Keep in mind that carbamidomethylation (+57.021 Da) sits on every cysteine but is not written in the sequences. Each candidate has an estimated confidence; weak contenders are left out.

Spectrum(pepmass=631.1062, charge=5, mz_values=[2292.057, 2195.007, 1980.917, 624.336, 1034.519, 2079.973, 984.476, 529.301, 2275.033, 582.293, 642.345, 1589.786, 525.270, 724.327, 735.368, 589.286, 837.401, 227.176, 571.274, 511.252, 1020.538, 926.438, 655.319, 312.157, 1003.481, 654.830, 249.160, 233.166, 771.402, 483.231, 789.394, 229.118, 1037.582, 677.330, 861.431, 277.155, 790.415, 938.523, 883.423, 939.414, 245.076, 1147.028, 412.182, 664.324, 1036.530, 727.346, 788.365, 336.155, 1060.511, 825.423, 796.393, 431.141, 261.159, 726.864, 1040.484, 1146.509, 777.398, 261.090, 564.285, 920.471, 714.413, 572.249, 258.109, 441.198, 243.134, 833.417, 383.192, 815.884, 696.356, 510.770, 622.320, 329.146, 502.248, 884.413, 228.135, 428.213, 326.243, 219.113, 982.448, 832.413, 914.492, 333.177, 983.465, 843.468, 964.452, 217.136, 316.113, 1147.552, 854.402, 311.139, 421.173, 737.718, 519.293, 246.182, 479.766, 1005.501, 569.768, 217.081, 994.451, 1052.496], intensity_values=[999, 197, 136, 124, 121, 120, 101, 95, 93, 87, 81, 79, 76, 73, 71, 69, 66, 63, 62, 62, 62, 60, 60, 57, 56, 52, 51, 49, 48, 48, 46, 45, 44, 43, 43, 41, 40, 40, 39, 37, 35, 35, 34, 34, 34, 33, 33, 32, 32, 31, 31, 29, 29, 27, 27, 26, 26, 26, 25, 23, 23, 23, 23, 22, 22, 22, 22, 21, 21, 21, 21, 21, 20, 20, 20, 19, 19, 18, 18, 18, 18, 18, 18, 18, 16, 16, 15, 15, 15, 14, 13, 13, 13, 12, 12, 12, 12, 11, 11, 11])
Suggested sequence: AGAEVTIFAPDVEMMHVVNHCEGKPVADK - 0.99
Formula: C136H215N37O43S3
Theoretical neutral mass: 3150.4937 Da
Intensity explained: 56%
Bond coverage: 17 of 28
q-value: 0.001
Source protein: Si:ch211-153b23.5 (si:ch211-153b23.5, E7F569)
Observed mass: 3150.495 Da
Order taken from the database: A1-E4, T6-I7, V18-H20, G23-K24, P25-V26, A27-K29
Peak annotations: int. FA 219.11; int. EV 229.12; int. IF-CO 233.17; int. GAE 258.11; int. EM 261.09; int. IF 261.16; b4-H2O 311.14; int. PDV 312.16; b4 329.15; y3 333.18; int. APDV 383.19; b5 428.21; int. PDVE 441.20; y9++ 502.25; b6-H2O 511.25; y5 529.30; b7-H2O 624.34; b7 642.35; y12++ 677.33; y7 714.41; y13++ 726.86; b8-H2O 771.40; y21+++ 788.37; y22+++ 837.40; y8 843.47; y16++ 926.44; y17-NH3++ 982.45; y9 1003.48; y18++ 1040.48; y20++ 1146.51; y14 1589.79; y17 1980.92; y18 2079.97; y19 2195.01; y20-NH3 2275.03; y20 2292.06

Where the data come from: Derived from Danio rerio. Homogenized mandible tissue protein (200 µg) digested by FASP with LysC and trypsin, C18 desalted; nanoUPLC 180 min reversed-phase gradient on Q Exactive HF, positive ESI, Top15 data-dependent HCD. Sample conditions: material: regenerating mandible tissue. The protein sample was treated with trypsin for digestion. Mass spectrometer used: Q Exactive HF. Multiply charged fragments may be listed at their singly charged m/z, since the data were charge-deconvoluted.